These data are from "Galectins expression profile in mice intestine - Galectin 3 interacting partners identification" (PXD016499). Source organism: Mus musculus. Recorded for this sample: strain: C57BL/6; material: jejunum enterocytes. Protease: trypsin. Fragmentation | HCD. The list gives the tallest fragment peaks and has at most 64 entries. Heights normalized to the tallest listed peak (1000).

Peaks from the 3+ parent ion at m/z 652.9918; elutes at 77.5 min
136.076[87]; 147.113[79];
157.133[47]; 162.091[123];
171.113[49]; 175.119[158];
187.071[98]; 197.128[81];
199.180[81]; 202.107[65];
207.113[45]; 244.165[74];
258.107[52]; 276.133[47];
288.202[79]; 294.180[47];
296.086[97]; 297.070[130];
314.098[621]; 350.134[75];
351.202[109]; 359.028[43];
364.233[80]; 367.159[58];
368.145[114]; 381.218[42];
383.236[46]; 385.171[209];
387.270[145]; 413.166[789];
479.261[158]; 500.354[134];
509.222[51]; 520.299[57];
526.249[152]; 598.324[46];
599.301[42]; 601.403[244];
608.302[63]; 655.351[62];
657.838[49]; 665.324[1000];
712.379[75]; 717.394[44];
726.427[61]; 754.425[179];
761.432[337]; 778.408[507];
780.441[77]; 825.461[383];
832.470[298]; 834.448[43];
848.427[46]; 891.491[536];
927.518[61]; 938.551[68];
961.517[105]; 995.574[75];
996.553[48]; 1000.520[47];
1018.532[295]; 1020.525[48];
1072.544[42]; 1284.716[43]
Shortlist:
* [+42.0106]-FC[+57.0215]ADHPFLFFIHHVK: 40%
Neutral mass: 1955.954 Da
Assignments: 162.091 is a1, 147.113 is y1, 780.441 is y6, 927.518 is y7, 520.299 is y4, 383.236 is y3, 1284.716 is y10